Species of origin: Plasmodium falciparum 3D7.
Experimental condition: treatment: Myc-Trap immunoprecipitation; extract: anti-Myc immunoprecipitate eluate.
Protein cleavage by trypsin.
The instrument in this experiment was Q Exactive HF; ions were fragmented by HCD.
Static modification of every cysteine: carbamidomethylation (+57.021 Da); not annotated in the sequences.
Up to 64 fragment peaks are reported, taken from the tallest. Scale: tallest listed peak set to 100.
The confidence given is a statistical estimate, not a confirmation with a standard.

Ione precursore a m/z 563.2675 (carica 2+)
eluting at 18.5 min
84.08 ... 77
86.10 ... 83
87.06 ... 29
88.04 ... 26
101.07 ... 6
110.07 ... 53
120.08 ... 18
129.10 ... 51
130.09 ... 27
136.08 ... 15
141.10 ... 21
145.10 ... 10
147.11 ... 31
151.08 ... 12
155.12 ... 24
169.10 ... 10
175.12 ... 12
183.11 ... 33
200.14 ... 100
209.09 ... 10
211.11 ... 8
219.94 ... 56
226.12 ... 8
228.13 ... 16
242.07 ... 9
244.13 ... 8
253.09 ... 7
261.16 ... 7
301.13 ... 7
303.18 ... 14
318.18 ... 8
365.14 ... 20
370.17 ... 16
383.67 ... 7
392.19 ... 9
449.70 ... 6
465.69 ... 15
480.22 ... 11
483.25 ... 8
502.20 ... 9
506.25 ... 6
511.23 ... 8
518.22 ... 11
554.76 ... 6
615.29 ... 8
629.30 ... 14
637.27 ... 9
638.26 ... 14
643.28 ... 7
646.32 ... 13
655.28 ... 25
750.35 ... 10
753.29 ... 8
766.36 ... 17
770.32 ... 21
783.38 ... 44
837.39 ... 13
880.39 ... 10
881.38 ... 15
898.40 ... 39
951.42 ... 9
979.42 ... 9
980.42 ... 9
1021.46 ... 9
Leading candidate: unknown